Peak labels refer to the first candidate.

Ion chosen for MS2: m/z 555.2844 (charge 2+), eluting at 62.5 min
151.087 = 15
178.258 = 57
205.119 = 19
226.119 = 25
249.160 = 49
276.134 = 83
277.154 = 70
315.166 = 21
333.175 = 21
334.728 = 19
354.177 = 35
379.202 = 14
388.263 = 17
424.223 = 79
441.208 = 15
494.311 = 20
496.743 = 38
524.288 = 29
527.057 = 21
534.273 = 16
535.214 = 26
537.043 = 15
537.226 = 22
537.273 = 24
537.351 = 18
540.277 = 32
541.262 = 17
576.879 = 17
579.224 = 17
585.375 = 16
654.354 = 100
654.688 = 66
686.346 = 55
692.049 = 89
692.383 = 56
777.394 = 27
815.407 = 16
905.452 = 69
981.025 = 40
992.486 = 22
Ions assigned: 205.119 is y2 +SV | 333.175 is y3 +Q | 686.346 is y6 +QPQ | 277.154 is b2 +YI | 424.223 is b3 +F | 777.394 is b6 +QPQ | 905.452 is b7 +Q | 992.486 is b8 +S | 315.166 is y3-H2O | 540.277 is y5-H2O | 541.262 is y5-NH3 | 815.407 is y7-H2O | 534.273 is b4-H2O | 249.160 is a2 | 354.177 is int. QPQ | 441.208 is int. PQQS
Candidate peptides:
- YIFQPQQSV | 0.99
Monoisotopic mass: 1108.5553 Da
Precursor mass error: -1.0 ppm
Explained intensity: 40%
Protein match: Transcription initiation factor IIA subunit 1 (GTF2A1, P52655)
Measured neutral mass: 1108.554 Da
Order not fixed by the main ion series: Y1-I2, Q4-Q6

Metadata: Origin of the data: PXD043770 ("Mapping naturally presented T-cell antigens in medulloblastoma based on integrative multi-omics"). The sample was prepared from Homo sapiens. Recorded for this sample: material: brain tumor tissue; clinical group: medulloblastoma; extract: HLA class I immunoprecipitation (W6/32). There was no protease digestion in this experiment. Data were collected with CID fragmentation on Orbitrap Fusion Lumos.